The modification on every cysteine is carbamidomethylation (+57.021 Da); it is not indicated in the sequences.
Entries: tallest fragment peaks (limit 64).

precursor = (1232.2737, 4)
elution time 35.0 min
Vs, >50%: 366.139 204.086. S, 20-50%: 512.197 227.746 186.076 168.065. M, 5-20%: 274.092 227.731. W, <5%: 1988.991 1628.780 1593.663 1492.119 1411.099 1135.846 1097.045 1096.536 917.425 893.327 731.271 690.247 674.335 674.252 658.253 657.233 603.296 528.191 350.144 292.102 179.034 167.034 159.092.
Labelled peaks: none made
Likeliest peptide: unassigned

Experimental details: Protease: trypsin. Frag. method: HCD.